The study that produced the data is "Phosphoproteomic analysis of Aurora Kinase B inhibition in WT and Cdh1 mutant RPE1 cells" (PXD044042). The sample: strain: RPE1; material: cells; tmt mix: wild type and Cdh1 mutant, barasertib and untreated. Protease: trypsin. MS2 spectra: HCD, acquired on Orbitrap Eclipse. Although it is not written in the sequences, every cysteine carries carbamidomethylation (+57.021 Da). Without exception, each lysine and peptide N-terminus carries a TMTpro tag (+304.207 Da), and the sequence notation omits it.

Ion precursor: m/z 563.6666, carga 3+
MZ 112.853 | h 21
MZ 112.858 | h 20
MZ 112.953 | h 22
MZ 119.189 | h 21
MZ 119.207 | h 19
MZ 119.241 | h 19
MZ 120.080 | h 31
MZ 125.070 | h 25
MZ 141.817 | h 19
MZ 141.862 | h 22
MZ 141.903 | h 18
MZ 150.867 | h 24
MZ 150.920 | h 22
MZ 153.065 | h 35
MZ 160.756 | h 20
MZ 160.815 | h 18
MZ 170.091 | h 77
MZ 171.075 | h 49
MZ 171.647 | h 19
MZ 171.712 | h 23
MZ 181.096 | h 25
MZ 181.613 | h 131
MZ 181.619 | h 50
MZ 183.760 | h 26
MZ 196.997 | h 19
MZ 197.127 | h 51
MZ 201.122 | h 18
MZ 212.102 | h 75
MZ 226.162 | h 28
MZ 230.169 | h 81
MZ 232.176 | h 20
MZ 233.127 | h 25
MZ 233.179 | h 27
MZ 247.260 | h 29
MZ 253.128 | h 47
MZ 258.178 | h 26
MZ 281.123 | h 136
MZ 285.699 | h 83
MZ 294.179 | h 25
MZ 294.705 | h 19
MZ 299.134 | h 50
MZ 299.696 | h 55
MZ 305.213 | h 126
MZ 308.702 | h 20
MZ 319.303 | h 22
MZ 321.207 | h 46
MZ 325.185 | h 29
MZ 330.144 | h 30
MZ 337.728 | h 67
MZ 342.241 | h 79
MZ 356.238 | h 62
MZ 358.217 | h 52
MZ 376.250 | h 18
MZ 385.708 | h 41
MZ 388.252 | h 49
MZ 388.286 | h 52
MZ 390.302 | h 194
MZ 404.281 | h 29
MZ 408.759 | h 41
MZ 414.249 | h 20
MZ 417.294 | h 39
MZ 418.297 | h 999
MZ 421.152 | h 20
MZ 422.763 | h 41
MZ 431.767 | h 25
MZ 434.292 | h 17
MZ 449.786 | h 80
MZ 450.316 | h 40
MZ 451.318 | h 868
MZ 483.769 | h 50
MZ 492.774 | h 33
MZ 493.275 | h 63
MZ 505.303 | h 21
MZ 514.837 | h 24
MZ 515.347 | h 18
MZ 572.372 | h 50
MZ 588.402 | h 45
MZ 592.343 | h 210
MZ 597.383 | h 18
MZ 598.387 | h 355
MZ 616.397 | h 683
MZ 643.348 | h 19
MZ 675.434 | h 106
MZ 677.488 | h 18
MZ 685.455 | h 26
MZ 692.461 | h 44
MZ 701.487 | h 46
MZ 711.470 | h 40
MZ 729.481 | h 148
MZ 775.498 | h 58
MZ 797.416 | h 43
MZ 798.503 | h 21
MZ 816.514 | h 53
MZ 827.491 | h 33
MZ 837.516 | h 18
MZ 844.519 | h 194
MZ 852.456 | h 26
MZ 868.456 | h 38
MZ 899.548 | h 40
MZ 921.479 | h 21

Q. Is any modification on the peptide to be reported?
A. Yes, it has phosphorylation on T6.

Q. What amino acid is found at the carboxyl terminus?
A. Lysine, symbol K.

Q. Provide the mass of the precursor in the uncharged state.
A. 1687.978 Da; that is (m/z − 1.00728) times 3.

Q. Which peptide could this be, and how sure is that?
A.
- IPTIST(+79.97)QLK - 99%

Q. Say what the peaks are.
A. 201.122: int(IS), 226.162: y1 2+, 305.213: tag ion, 388.252: y4-H3PO4 2+, 390.302: a1, 418.297: b1, 431.767: y5-H3PO4 2+, 434.292: y1-NH3, 451.318: y1, 515.347: b2, 588.402: a3, 598.387: b3-H2O, 616.397: b3, 675.434: y3-NH3, 692.461: y3, 701.487: a4, 711.470: b4-H2O, 729.481: b4, 775.498: y4-H3PO4, 798.503: b5-H2O, 816.514: b5, 899.548: b6-H3PO4

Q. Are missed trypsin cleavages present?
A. No missed cleavages.

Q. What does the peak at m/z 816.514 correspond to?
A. The identity of the m/z 816.514 peak is b5: the first 5 residues (IPTIS), charge 1+.